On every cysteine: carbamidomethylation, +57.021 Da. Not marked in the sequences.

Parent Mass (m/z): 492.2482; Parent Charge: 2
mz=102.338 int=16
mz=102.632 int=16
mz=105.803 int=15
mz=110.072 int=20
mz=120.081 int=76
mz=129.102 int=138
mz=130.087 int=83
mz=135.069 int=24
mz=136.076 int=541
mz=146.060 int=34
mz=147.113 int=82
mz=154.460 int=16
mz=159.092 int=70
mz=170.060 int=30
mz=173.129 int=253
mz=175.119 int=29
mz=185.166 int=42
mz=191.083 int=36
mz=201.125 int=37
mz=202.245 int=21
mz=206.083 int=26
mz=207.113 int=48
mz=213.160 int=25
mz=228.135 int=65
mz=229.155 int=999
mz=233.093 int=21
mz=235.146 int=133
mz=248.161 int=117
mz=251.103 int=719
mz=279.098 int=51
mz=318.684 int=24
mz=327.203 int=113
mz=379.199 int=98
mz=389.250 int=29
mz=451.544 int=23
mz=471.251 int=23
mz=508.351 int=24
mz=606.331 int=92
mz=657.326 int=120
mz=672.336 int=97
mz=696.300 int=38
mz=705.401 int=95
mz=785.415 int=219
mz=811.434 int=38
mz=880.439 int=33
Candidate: DYVINMTK
Conf.: very strong, 98%
Modifications: none; Elemental formula: C43H70N10O14S; Theoretical neutral mass: 982.4794 Da; Share of listed intensity explained: 44%; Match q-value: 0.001; Neutral mass: 982.482 Da
Matched peaks: 129.102 (y1-H2O) | 130.087 (y1-NH3) | 136.076 (imm(Y)) | 147.113 (y1) | 248.161 (y2) | 251.103 (a2) | 279.098 (b2) | 327.203 (internal-VIN) | 379.199 (y3) | 606.331 (y5) | 705.401 (y6)

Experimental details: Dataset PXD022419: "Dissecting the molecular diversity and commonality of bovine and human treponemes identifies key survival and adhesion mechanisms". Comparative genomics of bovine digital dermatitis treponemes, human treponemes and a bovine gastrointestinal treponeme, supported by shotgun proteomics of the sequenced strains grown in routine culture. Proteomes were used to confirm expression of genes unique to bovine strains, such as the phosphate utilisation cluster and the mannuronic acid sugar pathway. Experimental condition: material: cell pellet. The protease here was trypsin. MS used: Q Exactive.